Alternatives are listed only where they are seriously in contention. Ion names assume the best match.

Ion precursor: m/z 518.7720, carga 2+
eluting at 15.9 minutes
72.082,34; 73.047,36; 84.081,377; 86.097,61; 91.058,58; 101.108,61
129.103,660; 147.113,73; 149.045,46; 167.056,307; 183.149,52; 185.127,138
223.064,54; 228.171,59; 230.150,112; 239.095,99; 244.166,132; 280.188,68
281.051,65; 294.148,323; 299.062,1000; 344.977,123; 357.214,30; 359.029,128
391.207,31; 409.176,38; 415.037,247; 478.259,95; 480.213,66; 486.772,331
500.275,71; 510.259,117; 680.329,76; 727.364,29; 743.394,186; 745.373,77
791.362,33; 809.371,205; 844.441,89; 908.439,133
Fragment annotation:
V immonium: 72.082
K-NH3 immonium: 84.081
L/I immonium: 86.097
a1: 101.108
y1-H2O: 129.103
y1: 147.113
b2: 228.171
y2-CH4SO: 230.150
y2: 294.148
b3: 357.214
y3: 409.176
y4: 480.213
precursor-CH4SO²⁺: 486.772
precursor-NH3²⁺: 510.259
y6: 680.329
b7: 743.394
y7-CH4SO: 745.373
y7-H2O: 791.362
y7: 809.371
y8-CH4SO: 844.441
y8: 908.439
Leading candidate: KVESIADM(ox)K, probability 99%
PTMs: oxidation on M8 | Calculated monoisotopic mass: 1035.5270 Da | Error: +2.3 ppm | Share of listed intensity explained: 53% | Organism: Drosophila melanogaster | Measured neutral mass: 1035.529 Da | Order not fixed by the main ion series: S4-I5

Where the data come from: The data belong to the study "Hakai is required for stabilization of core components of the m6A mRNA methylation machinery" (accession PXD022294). Derived from Drosophila melanogaster. The sample: strain: S2R+; material: cells; silac mix: Hakai knockdown (heavy) vs lacZ control knockdown (light), forward. Proteins were proteolysed with trypsin. The instrument was Q Exactive Plus, and the fragmentation method was HCD.